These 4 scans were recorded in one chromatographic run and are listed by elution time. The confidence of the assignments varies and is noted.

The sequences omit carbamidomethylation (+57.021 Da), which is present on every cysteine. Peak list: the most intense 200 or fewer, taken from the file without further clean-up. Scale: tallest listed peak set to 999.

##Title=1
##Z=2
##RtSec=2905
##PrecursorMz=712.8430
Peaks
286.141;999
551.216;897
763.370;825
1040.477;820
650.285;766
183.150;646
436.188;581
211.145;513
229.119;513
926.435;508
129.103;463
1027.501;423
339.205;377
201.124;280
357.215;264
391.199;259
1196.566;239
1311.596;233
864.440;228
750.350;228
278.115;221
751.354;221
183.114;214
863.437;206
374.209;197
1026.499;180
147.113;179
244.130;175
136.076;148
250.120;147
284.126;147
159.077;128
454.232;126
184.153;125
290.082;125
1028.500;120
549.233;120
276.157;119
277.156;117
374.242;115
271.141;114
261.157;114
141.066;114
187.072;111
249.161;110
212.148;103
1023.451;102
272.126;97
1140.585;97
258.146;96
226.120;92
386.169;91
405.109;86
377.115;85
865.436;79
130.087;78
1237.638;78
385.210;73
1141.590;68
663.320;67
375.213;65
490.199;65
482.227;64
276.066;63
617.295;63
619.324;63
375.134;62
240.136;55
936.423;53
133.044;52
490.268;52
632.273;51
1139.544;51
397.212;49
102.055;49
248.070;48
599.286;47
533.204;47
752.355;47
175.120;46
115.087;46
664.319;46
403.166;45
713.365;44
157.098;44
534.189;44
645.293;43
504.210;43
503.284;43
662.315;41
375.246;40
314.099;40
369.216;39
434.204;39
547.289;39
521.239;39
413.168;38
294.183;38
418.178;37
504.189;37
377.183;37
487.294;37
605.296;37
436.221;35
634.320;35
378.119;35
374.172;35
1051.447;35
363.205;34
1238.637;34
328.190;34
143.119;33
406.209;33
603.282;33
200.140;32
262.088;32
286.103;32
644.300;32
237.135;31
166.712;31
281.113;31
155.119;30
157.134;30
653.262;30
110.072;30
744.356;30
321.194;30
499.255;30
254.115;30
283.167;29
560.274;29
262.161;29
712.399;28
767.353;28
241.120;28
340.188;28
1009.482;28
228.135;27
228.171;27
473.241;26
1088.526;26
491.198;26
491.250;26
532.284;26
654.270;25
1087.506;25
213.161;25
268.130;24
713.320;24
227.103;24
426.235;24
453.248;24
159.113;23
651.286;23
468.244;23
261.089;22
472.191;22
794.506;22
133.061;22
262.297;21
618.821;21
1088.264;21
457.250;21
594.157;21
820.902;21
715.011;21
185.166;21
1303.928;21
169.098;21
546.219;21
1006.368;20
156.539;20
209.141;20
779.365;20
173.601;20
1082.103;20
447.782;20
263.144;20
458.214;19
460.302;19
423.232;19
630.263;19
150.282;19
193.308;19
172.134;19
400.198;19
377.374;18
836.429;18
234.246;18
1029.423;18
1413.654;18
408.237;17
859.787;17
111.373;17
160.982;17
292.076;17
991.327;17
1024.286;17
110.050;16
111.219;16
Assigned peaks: 286.141 = b3, 551.216 = y4, 763.370 = y6, 1040.477 = y8, 650.285 = y5, 436.188 = y3, 229.119 = b2, 926.435 = y7, 129.103 = y1-H2O, 201.124 = a2, 357.215 = a4, 391.199 = int NYL, 1196.566 = y10, 1311.596 = y11, 278.115 = int NY, 147.113 = y1, 136.076 = imm. Y, 250.120 = int NY-CO, 290.082 = int CE, 276.157 = y2, 277.156 = int YL, 271.141 = int GVN, 249.161 = int YL-CO, 1023.451 = y8-NH3, 272.126 = int DGV, 258.146 = a3, 386.169 = int DGVN, 405.109 = int DCE, 130.087 = y1-NH3, 385.210 = b4, 482.227 = b5-NH3, 276.066 = int DC, 375.134 = int VDC, 133.044 = imm. C(cam), 490.268 = int VNYL, 632.273 = y5-H2O, 1139.544 = y9, 102.055 = imm. E, 248.070 = int DC-CO, 533.204 = y4-H2O, 157.098 = int GV, 534.189 = y4-NH3, 645.293 = b6-NH3, 662.315 = b6, 434.204 = int GVNY, 418.178 = y3-H2O, 377.183 = int VNY, 634.320 = a6, 328.190 = int LVD, 262.088 = int CE-CO, 644.300 = b6-H2O, 499.255 = b5, 491.250 = int YLVD, 213.161 = int LV, 268.130 = b3-H2O, 651.286 = y5 isotope, 185.166 = int LV-CO
Possible peptides:
  IDGVNYLVDCEK | 0.99
Bonds covered: 11 of 11

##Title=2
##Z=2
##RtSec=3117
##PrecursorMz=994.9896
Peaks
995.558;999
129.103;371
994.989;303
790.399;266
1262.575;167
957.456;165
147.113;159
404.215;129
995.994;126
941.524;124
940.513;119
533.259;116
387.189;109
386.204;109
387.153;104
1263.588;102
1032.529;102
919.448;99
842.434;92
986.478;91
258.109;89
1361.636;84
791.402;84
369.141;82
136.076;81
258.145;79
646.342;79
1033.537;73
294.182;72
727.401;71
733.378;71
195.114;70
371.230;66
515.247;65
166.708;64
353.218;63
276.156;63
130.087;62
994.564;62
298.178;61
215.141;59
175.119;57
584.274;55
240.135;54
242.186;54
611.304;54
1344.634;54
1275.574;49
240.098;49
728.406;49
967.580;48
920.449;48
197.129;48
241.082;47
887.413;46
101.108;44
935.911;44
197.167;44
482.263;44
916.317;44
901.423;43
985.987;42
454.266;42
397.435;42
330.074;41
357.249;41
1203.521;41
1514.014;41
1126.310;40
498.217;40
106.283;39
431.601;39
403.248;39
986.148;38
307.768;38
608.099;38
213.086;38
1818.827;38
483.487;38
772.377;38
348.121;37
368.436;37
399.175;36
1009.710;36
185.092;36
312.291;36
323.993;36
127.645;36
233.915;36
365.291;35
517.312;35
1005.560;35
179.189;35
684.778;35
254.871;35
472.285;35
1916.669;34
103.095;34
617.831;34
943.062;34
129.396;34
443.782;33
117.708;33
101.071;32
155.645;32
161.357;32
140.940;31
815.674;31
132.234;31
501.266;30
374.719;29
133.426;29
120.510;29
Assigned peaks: 129.103 = y1-H2O, 994.989 = precursor^2+, 790.399 = y7, 1262.575 = y11, 957.456 = b8, 147.113 = y1, 404.215 = y3, 533.259 = y4, 387.189 = y3-NH3, 386.204 = y3-H2O, 387.153 = int EQQ(+0.98), 1263.588 = y11 isotope, 1032.529 = y9, 919.448 = y8, 842.434 = b7, 986.478 = precursor-NH3^2+, 258.109 = int EQ, 1361.636 = y12, 791.402 = y7 isotope, 369.141 = int EQQ(+0.98)-H2O, 258.145 = y2-H2O, 646.342 = y5, 1033.537 = y9 isotope, 727.401 = b6, 733.378 = y6, 371.230 = b3, 515.247 = y4-H2O, 353.218 = b3-H2O, 276.156 = y2, 130.087 = y1-NH3, 242.186 = b2, 611.304 = b5-NH3, 1344.634 = y12-NH3, 240.098 = int EQ-H2O, 728.406 = b6 isotope, 920.449 = y8 isotope, 101.108 = a1, 482.263 = b4-NH3, 901.423 = y8-H2O, 985.987 = precursor-H2O^2+, 772.377 = y7-H2O, 101.071 = imm. Q
Possible peptides:
  KLEQQ(+0.98)VDDLEGSLEQEK | 0.50
  KLEQ(+0.98)QVDDLEGSLEQEK | 0.45
The fragments leave the site open.

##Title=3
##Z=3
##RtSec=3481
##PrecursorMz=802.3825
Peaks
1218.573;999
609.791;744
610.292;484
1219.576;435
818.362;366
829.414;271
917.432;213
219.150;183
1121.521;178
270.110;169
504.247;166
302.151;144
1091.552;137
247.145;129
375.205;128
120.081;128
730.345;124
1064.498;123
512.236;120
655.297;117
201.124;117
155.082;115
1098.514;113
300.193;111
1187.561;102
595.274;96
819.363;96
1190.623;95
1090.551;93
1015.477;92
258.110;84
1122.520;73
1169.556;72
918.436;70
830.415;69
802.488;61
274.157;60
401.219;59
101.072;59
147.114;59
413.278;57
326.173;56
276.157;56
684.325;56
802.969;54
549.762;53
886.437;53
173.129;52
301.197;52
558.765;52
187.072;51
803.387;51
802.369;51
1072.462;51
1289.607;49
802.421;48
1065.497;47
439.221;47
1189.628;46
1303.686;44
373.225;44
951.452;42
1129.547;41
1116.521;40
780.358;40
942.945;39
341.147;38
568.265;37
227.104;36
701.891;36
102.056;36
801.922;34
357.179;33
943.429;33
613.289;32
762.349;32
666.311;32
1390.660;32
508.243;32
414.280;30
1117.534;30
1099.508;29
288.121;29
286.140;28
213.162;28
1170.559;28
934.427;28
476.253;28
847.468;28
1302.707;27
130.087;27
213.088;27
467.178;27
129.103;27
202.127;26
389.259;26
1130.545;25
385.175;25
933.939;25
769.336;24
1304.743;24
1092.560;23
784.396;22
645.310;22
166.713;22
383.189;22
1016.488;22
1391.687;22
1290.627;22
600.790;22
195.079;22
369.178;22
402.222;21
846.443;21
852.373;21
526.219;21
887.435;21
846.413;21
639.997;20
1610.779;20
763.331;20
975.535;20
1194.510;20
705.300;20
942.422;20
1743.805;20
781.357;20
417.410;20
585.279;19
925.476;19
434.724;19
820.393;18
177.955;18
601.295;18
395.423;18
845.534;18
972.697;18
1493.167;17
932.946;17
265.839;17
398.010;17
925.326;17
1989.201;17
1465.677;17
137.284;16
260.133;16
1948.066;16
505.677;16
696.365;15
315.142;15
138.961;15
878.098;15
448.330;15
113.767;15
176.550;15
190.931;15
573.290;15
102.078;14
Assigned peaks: 1218.573 = y10, 609.791 = y10^2+, 610.292 = y10^2+ isotope, 1219.576 = y10 isotope, 818.362 = y6, 917.432 = y7, 219.150 = a2, 1121.521 = y9, 270.110 = int GET-H2O, 504.247 = b4, 302.151 = int PGF, 247.145 = b2, 375.205 = b3, 120.081 = imm. F, 1064.498 = y8, 655.297 = y5, 155.082 = int PG, 819.363 = y6 isotope, 258.110 = int QE, 1122.520 = y9 isotope, 918.436 = y7 isotope, 401.219 = int PGFV, 101.072 = imm. Q, 147.114 = y1, 276.157 = y2, 187.072 = int GE, 1289.607 = y11, 1065.497 = y8 isotope, 439.221 = y3, 1129.547 = b20^2+, 780.358 = y14-NH3^2+, 568.265 = y4, 227.104 = int EP, 102.056 = imm. E, 357.179 = int VQE, 1390.660 = y12, 288.121 = int GET, 286.140 = int VGE, 476.253 = a4, 130.087 = y1-NH3, 129.103 = y1-H2O, 645.310 = y11^2+, 600.790 = y10-H2O^2+, 402.222 = int PGFV isotope, 601.295 = y10-H2O^2+ isotope
Possible peptides:
  FVQEPKVGETAPGFVYSEYEK as its M+1 isotope | 0.90
Bonds covered: 15 of 20

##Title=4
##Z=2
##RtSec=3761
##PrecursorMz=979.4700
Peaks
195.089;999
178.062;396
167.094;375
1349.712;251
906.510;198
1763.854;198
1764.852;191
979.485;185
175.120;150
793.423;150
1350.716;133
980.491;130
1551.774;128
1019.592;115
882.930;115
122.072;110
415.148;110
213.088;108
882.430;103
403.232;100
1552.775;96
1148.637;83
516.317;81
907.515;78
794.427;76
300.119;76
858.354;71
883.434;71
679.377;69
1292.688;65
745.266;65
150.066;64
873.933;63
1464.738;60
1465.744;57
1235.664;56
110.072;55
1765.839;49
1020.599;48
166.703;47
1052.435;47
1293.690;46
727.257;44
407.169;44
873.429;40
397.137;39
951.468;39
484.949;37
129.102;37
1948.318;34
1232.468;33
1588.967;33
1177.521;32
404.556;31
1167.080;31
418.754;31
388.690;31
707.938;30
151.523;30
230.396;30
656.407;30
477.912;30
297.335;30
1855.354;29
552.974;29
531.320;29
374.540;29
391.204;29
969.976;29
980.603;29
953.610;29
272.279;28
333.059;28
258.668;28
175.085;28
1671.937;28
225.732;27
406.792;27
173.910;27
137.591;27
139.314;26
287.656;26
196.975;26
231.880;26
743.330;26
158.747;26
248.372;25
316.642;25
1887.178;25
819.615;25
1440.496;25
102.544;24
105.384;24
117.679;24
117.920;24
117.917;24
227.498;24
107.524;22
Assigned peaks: 195.089 = b2, 167.094 = a2, 1349.712 = y12, 906.510 = y7, 1763.854 = y16, 1764.852 = y16 isotope, 175.120 = y1, 793.423 = y6, 1350.716 = y12 isotope, 1551.774 = y14, 1019.592 = y8, 882.930 = y16^2+ isotope, 415.148 = int PDSD, 213.088 = int PD, 882.430 = y16^2+, 403.232 = y3, 1552.775 = y14 isotope, 1148.637 = y9, 516.317 = y4, 907.515 = y7 isotope, 794.427 = y6 isotope, 300.119 = int PDS, 883.434 = y16^2+ 2nd isotope, 679.377 = y5, 1292.688 = y11, 873.933 = y16-H2O^2+ isotope, 1464.738 = y13, 1465.744 = y13 isotope, 1235.664 = y10, 110.072 = imm. H, 1020.599 = y8 isotope, 1052.435 = b11, 1293.690 = y11 isotope, 407.169 = b4, 873.429 = y16-H2O^2+
Possible peptides:
  GHPDSDGGSEIINYIVER | 0.99
Bonds covered: 14 of 17

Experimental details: The origin of the sample is Homo sapiens. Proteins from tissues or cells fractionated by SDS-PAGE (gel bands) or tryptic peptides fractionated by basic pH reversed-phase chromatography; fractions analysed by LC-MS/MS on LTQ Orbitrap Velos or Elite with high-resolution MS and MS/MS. Recorded for this sample: clinical group: histologically normal; time: adult; material: heart; extract: basic reversed-phase peptide fractionation; method: basic reversed-phase fractionation, LTQ Orbitrap Velos; fraction: 14. The technique used to fragment the peptides was HCD.